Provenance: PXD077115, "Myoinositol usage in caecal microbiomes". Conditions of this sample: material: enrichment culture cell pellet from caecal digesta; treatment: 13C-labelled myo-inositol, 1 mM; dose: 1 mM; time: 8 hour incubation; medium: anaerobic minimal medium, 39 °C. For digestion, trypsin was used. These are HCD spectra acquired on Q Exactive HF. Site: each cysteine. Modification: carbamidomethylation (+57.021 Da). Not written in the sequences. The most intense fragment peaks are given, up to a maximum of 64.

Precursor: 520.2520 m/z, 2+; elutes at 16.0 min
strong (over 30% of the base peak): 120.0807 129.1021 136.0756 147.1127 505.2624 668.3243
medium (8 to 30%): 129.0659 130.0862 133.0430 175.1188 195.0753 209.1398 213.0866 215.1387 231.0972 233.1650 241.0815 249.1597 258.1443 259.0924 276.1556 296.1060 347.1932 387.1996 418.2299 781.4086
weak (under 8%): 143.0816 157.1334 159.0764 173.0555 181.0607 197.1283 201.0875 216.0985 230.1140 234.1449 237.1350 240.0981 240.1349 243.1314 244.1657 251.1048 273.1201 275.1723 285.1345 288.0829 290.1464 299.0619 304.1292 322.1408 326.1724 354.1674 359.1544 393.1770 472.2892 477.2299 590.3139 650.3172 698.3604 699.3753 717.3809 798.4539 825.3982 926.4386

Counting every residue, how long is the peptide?
Residue count: 9.

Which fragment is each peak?
y1 147.1127, y2 276.1556, y3 347.1932, y4 418.2299, y5 505.2624, y6 668.3243, y7 781.4086, b2 259.0924, y1-H2O 129.1021, y1-NH3 130.0862, y2-H2O 258.1443, y6-H2O 650.3172, b2-H2O 241.0815, b3-H2O 354.1674, a2 231.0972, int. AA 143.0816, int. SA 159.0764, int. AE 201.0875, int. SAA 230.1140, int. YS 251.1048, int. YSA-H2O 304.1292, int. YSA 322.1408, int. SAAE 359.1544, int. YSAA 393.1770, imm. Y 136.0756

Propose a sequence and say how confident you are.
EEIYSAAEK (high)

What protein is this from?
Estradiol 17-beta-dehydrogenase 11 (HSD17B13, A0A8V0XK46), residues 98 to 106 (other genes whose proteins hold it: 1).

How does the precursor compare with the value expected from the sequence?
Since the calculated m/z is 520.2508, the error works out to +2.4 ppm.

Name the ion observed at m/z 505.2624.
The peak at m/z 505.2624 comes from y5, that is, the last 5 residues (SAAEK), charge 1+.

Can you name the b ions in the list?
b2.